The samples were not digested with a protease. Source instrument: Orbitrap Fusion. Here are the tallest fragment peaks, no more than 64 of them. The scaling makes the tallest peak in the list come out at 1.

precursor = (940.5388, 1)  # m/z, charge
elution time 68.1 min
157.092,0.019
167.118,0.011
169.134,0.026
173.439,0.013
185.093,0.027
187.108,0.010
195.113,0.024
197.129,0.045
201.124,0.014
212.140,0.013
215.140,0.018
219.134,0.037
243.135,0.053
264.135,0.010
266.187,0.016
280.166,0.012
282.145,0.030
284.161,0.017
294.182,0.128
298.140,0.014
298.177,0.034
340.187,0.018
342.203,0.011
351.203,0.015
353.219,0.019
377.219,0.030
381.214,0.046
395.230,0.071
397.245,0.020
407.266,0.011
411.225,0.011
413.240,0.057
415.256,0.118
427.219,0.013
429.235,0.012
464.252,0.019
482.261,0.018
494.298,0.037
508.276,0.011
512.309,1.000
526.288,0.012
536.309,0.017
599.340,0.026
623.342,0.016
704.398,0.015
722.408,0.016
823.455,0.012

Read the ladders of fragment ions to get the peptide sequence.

Neutral precursor mass: 939.532 Da, from m/z 940.5388 at charge 1+.

y series | from C-terminus | start H2O + H+ (19.018):
y2 219.134: +200.116 = possibly L/I + S, or T + V
y4 415.256: +196.122 = possibly P + V
y5 512.309: +97.053 = P
y6 599.340: +87.031 = S
Subtracting the last y ion from MH+: 341.20 = a gap (residues unknown)

b ladder, read from the N-terminal end, beginning with a proton (1.007):
b2 243.135: +242.128 = possibly E + L/I, or K + N
b3 342.203: +99.068 = V
b4 429.235: +87.032 = S
b5 526.288: +97.053 = P
b6 623.342: +97.054 = P
b7 722.408: +99.066 = V
b8 823.455: +101.047 = T
Last b -> MH+ - H2O (whole peptide): 99.07 = V

Sequence with mass gaps: (242.128 Da)VSPPVTV.

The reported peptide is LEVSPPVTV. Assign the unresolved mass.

- LE: calculated 242.127, observed 242.128
The whole peptide comes to 939.528 Da, against 939.532 measured.

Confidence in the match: 99%
What each peak is: int PP-CO 167.118; int PV-CO 169.134; int SP 185.093; int VS 187.108; int PP 195.113; int PV 197.129; y2-H2O 201.124; a2 215.140; y2 219.134; b2 243.135; int SPP-H2O 264.135; int PVT-H2O 280.166; int SPP 282.145; int VSP 284.161; int PPV 294.182; int PVT 298.177; b3 342.203; int VSPP 381.214; int PPVT 395.230; y4-H2O 397.245; b4-H2O 411.225; y4 415.256; b4 429.235; y5-H2O 494.298; b5-H2O 508.276; y5 512.309; b5 526.288; y6 599.340; b6 623.342; b7-H2O 704.398; b7 722.408; b8 823.455